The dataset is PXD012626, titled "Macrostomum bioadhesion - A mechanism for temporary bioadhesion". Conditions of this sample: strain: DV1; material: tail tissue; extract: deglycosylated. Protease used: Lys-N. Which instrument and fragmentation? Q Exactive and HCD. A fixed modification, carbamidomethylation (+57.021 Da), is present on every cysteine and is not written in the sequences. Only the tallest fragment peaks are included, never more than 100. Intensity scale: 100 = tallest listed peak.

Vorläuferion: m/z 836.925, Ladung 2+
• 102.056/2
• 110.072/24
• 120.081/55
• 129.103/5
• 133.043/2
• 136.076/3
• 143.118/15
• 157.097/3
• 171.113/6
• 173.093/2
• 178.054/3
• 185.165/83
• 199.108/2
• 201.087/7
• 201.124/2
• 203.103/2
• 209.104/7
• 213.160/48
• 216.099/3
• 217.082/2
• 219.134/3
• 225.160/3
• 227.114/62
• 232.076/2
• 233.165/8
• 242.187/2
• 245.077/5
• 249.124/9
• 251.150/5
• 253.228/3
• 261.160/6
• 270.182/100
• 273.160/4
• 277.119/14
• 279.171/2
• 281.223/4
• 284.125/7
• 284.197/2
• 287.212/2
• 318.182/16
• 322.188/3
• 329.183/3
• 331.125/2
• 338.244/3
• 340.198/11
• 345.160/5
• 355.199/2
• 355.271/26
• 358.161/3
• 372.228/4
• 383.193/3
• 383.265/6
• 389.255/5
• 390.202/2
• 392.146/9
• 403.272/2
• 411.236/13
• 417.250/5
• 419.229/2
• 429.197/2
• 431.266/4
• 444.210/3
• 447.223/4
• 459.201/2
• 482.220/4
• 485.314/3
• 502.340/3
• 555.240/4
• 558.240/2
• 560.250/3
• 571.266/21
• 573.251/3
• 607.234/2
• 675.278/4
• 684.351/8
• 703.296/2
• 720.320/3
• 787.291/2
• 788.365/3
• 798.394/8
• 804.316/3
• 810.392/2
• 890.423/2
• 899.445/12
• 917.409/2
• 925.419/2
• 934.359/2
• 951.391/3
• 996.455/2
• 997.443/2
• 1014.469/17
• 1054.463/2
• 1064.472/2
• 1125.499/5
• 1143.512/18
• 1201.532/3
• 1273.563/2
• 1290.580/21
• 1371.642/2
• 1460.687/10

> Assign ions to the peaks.
270.18: b3, 185.17: a2, 227.11: y2, 120.08: Imm-F, 213.16: b2, 355.27: a4, 110.07: Imm-H, 571.27: y5, 1290.58: y11, 1143.51: y10, 1014.47: y9, 318.18: internal GLF, 143.12: internal GL-CO, 277.12: internal FE, 411.24: y4, 899.45: y8, 340.20: y3, 1460.69: y13, 392.15: internal FED, 249.12: internal FE-CO, 684.35: y6, 233.17: internal LF-CO, 798.39: y7, 209.10: y2-H2O, 383.27: b4, 171.11: internal GL, 261.16: internal LF, 1125.50: y10-H2O, 129.10: internal VG-CO, 251.15: internal IH, 245.08: internal ED, 417.25: internal VGLF, 345.16: internal LCA, 447.22: internal GLFE, 482.22: internal CAIH, 322.19: y3-H2O, 216.10: internal TN, 444.21: internal DTNL, 329.18: internal TNL, 157.10: internal VG, 996.46: y9-H2O, 390.20: internal LFE, 102.06: Imm-E, 331.13: internal DTN, 997.44: y9-NH3, 232.08: internal CA, 1273.56: y11-NH3, 459.20: internal NLCA, 242.19: a3, 133.04: Imm-C(cam), 217.08: internal DT

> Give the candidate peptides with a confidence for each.
* LVGLFEDTNLCAIHA	very strong, 99%

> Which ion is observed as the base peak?
At m/z 270.182 the ion is b3, which denotes the first 3 residues (LVG), charge 1+.